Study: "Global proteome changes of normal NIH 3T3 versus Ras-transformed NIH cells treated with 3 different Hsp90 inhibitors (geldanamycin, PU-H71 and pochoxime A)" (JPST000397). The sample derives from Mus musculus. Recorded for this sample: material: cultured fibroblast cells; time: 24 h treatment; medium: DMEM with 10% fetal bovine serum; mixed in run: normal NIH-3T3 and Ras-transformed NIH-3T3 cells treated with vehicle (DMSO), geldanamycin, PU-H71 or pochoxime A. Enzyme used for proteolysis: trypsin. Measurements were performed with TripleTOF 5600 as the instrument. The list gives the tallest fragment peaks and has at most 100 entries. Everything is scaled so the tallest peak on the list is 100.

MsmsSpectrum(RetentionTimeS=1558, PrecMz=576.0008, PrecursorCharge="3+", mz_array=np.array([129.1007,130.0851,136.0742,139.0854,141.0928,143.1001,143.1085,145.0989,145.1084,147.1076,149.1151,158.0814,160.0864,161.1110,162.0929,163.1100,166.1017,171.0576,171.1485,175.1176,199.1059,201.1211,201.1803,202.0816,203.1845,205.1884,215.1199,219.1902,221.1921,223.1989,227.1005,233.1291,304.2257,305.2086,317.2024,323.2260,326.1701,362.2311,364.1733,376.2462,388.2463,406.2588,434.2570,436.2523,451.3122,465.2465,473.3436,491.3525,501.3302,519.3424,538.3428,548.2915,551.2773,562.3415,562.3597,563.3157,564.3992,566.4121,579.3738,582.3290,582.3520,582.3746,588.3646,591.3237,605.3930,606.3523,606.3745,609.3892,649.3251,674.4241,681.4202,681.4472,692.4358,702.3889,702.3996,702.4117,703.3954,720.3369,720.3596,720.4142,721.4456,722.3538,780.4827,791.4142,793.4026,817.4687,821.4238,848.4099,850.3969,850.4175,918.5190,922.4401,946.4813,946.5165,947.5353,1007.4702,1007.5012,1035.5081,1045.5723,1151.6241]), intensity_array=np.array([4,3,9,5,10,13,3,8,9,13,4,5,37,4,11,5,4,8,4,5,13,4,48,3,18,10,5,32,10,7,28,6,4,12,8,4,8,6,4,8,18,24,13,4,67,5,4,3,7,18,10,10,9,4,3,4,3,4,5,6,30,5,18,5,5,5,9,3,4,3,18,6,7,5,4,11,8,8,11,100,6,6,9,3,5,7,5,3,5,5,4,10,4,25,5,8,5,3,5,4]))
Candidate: (itraq8)-TISNPEVVMK(itraq8), 99%
Modifications: an iTRAQ 8-plex tag on the N-terminus and an iTRAQ 8-plex tag on K10 | Calculated mass: 1724.9956 Da | Cleavages seen: 9 of 9 | Observed mass: 1724.981 Da | Order not shown by the fragments: none
Fragment assignments: 305.2086 (intact tag) | 326.1701 (internal PEV) | 406.2588 (b1) | 451.3122 (y1) | 491.3525 (a2) | 501.3302 (b2-H2O) | 519.3424 (b2) | 582.3520 (y2) | 588.3646 (b3-H2O) | 606.3745 (b3) | 681.4202 (y3) | 702.4117 (b4-H2O) | 703.3954 (b4-NH3) | 720.4142 (b4) | 780.4827 (y4) | 817.4687 (b5) | 918.5190 (a6) | 946.5165 (b6) | 1045.5723 (b7)